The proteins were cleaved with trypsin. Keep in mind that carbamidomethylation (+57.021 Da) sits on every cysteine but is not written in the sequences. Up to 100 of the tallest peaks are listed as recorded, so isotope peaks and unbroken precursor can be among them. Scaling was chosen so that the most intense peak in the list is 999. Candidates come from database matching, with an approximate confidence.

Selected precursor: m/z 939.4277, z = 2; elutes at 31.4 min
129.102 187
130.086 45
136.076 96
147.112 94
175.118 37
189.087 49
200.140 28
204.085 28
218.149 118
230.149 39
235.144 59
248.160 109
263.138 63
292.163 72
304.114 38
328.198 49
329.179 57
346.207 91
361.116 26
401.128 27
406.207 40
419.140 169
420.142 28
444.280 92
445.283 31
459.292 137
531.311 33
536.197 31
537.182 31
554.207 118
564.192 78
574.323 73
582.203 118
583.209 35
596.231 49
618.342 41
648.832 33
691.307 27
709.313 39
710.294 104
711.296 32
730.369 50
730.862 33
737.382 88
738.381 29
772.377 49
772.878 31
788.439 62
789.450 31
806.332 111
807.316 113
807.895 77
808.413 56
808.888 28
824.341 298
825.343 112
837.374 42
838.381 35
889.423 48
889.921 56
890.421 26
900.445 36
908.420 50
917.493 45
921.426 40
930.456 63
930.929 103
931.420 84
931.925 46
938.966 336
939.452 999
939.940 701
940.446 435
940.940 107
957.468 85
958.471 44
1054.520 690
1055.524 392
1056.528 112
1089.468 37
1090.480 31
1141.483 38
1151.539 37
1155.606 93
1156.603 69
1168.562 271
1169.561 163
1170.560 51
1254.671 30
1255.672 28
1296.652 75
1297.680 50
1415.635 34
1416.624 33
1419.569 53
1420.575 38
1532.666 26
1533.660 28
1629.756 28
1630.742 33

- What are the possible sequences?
  TSDDYKNPGYYDIQAK, probability 99%

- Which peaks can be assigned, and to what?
  147.112 (y1), 218.149 (y2), 346.207 (y3), 459.292 (y4), 574.323 (y5), 737.382 (y6), 900.445 (y7), 957.468 (y8), 1054.520 (y9), 1168.562 (y10), 1296.652 (y11), 648.832 (y11++), 730.369 (y12++), 189.087 (b2), 304.114 (b3), 419.140 (b4), 582.203 (b5), 710.294 (b6), 824.341 (b7), 1141.483 (b10), 1419.569 (b12), 1532.666 (b13), 129.102 (y1-H2O), 130.086 (y1-NH3), 200.140 (y2-H2O), 328.198 (y3-H2O), 329.179 (y3-NH3), 1151.539 (y10-NH3), 401.128 (b4-H2O), 564.192 (b5-H2O), 806.332 (b7-H2O), 807.316 (b7-NH3), 554.207 (a5), 292.163 (int(YK)), 406.207 (int(YKN)), 596.231 (int(PGYYD)), 136.076 (immonium Y), 420.142 (b4 13C), 583.209 (b5 13C), 711.296 (b6 13C), 738.381 (y6 13C), 825.343 (b7 13C), 958.471 (y8 13C), 1055.524 (y9 13C), 1056.528 (y9 13C2), 1169.561 (y10 13C), 1170.560 (y10 13C2), 1420.575 (b12 13C), 1533.660 (b13 13C)

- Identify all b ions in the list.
  b2, b3, b4, b5, b6, b7, b10, b12 and b13.

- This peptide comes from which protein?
  Intelectin-1 (ITLN1, Q8WWA0, Homo sapiens), residues 130 to 145; the same sequence is also encoded elsewhere (other genes: 1).

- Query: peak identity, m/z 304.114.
  What appears at m/z 304.114 is b3, namely the first 3 residues (TSD), charge 1+.

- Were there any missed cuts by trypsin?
  No cut occurred after K6, so the count is 1.